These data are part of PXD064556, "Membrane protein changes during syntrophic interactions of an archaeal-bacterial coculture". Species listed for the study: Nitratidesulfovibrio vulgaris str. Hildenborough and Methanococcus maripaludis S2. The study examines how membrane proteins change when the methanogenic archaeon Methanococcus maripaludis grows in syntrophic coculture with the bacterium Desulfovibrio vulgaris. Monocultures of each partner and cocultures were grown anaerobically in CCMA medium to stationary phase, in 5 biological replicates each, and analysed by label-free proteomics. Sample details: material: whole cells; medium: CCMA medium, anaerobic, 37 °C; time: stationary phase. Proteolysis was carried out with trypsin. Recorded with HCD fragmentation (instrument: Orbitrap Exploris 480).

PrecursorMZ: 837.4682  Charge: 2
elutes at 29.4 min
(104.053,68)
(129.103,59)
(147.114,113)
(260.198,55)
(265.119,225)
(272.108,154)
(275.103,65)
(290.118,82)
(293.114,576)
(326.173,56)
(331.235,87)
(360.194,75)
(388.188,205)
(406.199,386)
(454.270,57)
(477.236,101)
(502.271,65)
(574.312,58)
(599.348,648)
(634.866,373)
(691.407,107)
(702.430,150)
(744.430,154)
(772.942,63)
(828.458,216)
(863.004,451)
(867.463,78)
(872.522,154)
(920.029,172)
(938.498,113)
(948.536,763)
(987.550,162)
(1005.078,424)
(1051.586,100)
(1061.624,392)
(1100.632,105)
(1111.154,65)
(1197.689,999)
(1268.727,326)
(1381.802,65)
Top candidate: EYIAPIDKGIQDALK - near certain, 99%
Modifications: none
Error: +10.9 ppm
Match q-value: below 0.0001
Taxon: Nitratidesulfovibrio vulgaris
Order not fixed by the main ion series: G9-D12
Ion assignments:
(104.053,68) "?"
(129.103,59) "y1-H2O"
(147.114,113) "y1"
(260.198,55) "y2"
(265.119,225) "a2"
(272.108,154) "?"
(275.103,65) "b2-H2O"
(290.118,82) "?"
(293.114,576) "b2"
(326.173,56) "int. PID"
(331.235,87) "y3"
(360.194,75) "?"
(388.188,205) "b3-H2O"
(406.199,386) "b3"
(454.270,57) "int. PIDK"
(477.236,101) "b4"
(502.271,65) "?"
(574.312,58) "?"
(599.348,648) "y11²⁺"
(634.866,373) "y12²⁺"
(691.407,107) "y13²⁺"
(702.430,150) "?"
(744.430,154) "y7"
(772.942,63) "y14²⁺"
(828.458,216) "precursor-H2O²⁺"
(863.004,451) "?"
(867.463,78) "?"
(872.522,154) "y8"
(920.029,172) "?"
(938.498,113) "?"
(948.536,763) "?"
(987.550,162) "y9"
(1005.078,424) "?"
(1051.586,100) "?"
(1061.624,392) "?"
(1100.632,105) "y10"
(1111.154,65) "?"
(1197.689,999) "y11"
(1268.727,326) "y12"
(1381.802,65) "y13"